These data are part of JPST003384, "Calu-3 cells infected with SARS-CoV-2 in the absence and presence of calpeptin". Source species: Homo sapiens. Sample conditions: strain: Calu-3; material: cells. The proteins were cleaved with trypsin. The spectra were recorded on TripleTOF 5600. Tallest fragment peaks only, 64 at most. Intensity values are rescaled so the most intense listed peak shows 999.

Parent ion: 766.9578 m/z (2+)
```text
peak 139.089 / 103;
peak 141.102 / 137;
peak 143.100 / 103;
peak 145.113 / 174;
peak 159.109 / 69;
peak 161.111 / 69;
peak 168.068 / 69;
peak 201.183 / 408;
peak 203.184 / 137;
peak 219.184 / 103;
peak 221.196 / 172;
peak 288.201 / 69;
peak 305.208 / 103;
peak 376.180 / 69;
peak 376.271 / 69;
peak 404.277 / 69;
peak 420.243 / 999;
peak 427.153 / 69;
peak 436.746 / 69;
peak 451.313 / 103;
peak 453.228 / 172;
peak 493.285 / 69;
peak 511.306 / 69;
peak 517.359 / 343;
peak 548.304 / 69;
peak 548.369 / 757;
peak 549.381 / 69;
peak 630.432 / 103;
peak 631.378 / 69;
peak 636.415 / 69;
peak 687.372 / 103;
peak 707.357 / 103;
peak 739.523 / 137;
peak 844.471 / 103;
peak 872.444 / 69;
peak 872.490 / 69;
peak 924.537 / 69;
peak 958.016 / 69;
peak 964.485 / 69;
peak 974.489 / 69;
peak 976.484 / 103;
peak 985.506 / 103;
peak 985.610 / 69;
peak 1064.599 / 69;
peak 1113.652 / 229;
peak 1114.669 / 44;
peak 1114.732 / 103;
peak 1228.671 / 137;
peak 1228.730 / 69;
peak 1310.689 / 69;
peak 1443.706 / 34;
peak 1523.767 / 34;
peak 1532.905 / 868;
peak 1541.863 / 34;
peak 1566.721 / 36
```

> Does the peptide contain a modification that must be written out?
Yes, modified as follows: an iTRAQ 8-plex tag on the N-terminus and an iTRAQ 8-plex tag on K8.

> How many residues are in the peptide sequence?
It contains 8 residues.

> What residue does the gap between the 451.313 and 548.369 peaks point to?
The distance between the peaks is 97.056, which fits the residue mass of proline (P), 97.053.

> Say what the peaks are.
{"y1 +K[iTRAQ8plex]": 451.313, "y2 +P": 548.369, "y7": 1113.652, "b1 +[iTRAQ8plex]-D": 420.243, "b5": 872.444, "b7-H2O": 1064.599, "whole tag": 305.208}

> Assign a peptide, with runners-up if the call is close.
1. [iTRAQ8plex]-DPFAHLPK[iTRAQ8plex] (95%)

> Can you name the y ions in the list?
y1, y2 and y7.

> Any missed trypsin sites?
No site was missed.